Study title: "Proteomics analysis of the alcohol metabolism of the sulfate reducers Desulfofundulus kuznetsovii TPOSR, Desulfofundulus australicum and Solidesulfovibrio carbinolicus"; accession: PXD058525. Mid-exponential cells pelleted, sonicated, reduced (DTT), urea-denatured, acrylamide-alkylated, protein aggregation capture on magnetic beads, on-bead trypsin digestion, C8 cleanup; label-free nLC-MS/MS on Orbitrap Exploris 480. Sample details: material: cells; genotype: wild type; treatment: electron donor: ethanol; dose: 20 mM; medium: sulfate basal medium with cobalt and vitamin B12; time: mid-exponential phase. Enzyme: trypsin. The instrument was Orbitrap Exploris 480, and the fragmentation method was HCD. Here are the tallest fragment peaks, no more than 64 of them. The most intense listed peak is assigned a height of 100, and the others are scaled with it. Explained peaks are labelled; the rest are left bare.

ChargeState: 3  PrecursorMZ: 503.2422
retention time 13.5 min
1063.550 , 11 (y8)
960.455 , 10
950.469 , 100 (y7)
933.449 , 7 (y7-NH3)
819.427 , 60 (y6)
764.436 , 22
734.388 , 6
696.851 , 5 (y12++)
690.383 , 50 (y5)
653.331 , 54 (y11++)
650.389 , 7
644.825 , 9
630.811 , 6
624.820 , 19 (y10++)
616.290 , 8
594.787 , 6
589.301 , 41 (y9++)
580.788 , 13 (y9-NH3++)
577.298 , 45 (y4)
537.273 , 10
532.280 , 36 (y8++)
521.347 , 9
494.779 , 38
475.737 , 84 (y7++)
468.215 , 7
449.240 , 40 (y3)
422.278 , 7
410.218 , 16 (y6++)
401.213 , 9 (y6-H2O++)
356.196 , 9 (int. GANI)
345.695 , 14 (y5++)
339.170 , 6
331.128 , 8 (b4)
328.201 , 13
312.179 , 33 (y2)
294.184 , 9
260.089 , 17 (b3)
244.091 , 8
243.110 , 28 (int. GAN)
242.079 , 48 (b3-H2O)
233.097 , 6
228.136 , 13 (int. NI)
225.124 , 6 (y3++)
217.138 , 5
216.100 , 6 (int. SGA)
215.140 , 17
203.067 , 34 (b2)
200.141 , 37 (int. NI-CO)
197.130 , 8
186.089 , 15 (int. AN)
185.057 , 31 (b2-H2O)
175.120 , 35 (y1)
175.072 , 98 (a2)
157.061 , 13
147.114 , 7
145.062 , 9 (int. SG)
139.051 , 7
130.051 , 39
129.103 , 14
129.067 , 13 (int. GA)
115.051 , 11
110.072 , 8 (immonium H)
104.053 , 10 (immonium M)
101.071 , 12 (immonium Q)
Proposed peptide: DSGANIMEIQHHR (confidence 99%)
PTMs: none | Chemical formula: C61H98N22O21S | Calculated monoisotopic mass: 1506.6998 Da | Mass error: +3.3 ppm | Intensity explained: 78% | Cleavages seen: 12 of 12 | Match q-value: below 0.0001 | Protein: Threonine ammonia-lyase (C3Y92_17470, A0A4P6HPA5) | Location: 346-358